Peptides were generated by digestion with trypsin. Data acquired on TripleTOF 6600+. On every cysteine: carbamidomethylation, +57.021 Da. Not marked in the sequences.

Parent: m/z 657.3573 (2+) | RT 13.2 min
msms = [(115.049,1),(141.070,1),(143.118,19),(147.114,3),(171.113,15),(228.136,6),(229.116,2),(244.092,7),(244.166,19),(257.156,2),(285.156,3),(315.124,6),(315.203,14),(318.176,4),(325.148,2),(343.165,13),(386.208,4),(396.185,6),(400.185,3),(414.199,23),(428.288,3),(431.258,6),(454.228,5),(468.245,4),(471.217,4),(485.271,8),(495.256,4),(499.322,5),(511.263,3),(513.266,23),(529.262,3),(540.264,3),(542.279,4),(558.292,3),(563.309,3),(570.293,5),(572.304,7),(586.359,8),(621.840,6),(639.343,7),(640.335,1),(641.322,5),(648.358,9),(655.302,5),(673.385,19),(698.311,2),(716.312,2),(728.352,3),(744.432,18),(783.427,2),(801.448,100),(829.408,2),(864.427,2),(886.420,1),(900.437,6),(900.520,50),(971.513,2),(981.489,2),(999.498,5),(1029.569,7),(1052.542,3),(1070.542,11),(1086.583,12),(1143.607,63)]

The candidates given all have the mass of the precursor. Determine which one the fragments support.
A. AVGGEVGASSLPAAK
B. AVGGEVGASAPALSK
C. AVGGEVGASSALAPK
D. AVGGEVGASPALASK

Answer: C

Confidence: 0.99
Assigned peaks: int GG = 115.049, a2 = 143.118, y1 = 147.114, b2 = 171.113, b3 = 228.136, int EV = 229.116, int GGE = 244.092, y2 = 244.166, b4 = 285.156, y3 = 315.203, b5-H2O = 396.185, b5 = 414.199, y4 = 428.288, a6 = 485.271, b6-H2O = 495.256, y5 = 499.322, b6 = 513.266, y13-H2O++ = 563.309, b7 = 570.293, y13++ = 572.304, y6 = 586.359, y14++ = 621.840, b8 = 641.322, precursor-H2O++ = 648.358, y7 = 673.385, b9 = 728.352, y8 = 744.432, y9-H2O = 783.427, y9 = 801.448, b11 = 886.420, y10 = 900.520, a12 = 971.513, b12-H2O = 981.489, b12 = 999.498, y11 = 1029.569, b13-H2O = 1052.542, b13 = 1070.542, y12 = 1086.583, y13 = 1143.607